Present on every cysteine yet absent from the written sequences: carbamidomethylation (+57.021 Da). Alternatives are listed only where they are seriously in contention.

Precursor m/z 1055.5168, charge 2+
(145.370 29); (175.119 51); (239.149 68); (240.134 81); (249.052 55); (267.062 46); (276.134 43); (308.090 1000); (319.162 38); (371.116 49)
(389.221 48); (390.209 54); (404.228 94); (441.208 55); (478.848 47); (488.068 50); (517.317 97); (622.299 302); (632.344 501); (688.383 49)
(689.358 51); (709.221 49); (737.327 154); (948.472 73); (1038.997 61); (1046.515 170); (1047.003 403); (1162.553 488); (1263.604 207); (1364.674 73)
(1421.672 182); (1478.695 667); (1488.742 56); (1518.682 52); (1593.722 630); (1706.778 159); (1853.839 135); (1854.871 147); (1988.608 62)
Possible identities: {"KQFLN[Deamidated]GGTTPTQVDTMTNR": "firm"}
Modifications: deamidation on N5 | Theoretical neutral mass: 2109.0161 Da | Error: +1.4 ppm | Cleavages seen: 12 of 18 | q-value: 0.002 | Order taken from the database: K1-Q2, P10-V13, T15-M16, T17-N18
Labelled peaks: y1 (175.12) | b2-H2O (239.15) | b2-NH3 (240.13) | int(QF) (276.13) | int(QFL) (389.22) | y3 (390.21) | b3 (404.23) | b4 (517.32) | y5 (622.30) | b5 (632.34) | b6 (689.36) | y6 (737.33) | b9 (948.47) | precursor-H2O++ (1046.52) | precursor-NH3++ (1047.00) | y10 (1162.55) | y11 (1263.60) | y12 (1364.67) | y13 (1421.67) | y14 (1478.70) | b14 (1488.74) | y15 (1593.72) | y16 (1706.78) | y17 (1853.84)

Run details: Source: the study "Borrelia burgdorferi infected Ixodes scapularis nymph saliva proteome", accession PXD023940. Sample conditions: organism: Ixodes scapularis; material: saliva. The protein sample was treated with trypsin for digestion. Measured on Q Exactive.